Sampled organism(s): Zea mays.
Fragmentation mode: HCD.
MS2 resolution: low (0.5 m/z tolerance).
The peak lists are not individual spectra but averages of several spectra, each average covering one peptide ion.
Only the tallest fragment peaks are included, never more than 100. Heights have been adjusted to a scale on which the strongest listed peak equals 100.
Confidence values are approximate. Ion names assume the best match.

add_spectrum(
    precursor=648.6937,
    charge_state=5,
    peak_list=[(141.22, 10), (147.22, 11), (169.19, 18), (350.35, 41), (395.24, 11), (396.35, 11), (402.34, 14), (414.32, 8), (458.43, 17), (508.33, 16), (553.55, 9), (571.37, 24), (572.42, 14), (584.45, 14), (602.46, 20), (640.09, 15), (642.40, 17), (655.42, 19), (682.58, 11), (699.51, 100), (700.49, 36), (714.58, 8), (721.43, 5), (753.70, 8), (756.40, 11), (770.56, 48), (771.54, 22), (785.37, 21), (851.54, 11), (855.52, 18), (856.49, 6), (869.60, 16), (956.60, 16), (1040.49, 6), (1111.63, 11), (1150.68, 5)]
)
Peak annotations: 699.51 (y6); 770.56 (y7); 350.35 (y6^2); 700.49 (y6 M+1); 771.54 (y7 M+1); 602.46 (y5); 655.42 (b6); 855.52 (b8); 869.60 (y8); 956.60 (y9); 508.33 (b5); 402.34 (y3); 584.45 (y5-H2O); 147.22 (y1); 851.54 (y8-H2O); 395.24 (b4); 753.70 (y7-NH3); 856.49 (b8 M+1)
Suggested sequence: AADHIM(ox)EAEDDVDAEHSSESQSVAPAEVRK
Confidence: 90%
Modified residues: oxidation on M6; Stretches of unproven order: A1-H4, E7-A8, E9-Q21, A26-E27, V28-R29